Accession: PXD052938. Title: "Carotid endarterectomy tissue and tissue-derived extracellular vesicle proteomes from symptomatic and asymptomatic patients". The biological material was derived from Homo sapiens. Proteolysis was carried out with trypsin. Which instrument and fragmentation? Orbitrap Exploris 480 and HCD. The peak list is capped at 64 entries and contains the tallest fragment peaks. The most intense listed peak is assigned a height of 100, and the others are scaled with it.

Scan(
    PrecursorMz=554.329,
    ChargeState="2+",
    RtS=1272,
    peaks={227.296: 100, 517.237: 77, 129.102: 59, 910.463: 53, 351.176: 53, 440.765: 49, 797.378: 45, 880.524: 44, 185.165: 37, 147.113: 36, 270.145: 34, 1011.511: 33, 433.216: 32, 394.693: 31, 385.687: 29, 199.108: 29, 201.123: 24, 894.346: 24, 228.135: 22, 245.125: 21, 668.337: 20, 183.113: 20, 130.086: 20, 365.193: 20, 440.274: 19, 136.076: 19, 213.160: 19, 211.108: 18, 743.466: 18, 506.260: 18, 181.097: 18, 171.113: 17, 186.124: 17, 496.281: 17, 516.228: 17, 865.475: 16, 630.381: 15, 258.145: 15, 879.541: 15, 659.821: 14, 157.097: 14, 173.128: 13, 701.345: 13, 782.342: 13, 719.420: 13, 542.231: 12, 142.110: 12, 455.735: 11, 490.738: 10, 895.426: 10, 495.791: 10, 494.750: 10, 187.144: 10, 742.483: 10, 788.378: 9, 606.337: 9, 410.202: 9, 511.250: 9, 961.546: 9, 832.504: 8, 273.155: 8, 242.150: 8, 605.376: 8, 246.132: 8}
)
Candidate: VQHIQLLQ(+0.98)K (confidence 99%)
Formula: C50H86N14O14
Bonds covered: 7 of 8
Protein match: Fibrinogen alpha chain (FGA, P02671)
Protein positions: 149-157
Organism: Homo sapiens
Measured neutral mass: 1106.643 Da
Peak annotations: 129.102 [y1-H2O], 130.086 [y1-NH3], 147.113 [y1], 211.108 [b2-NH3], 228.135 [b2], 258.145 [y2-H2O], 365.193 [b3], 440.765 [y7(2+)], 496.281 [y8-NH3(2+)], 606.337 [b5], 630.381 [y5], 719.420 [b6], 743.466 [y6], 832.504 [b7], 880.524 [y7], 961.546 [b8]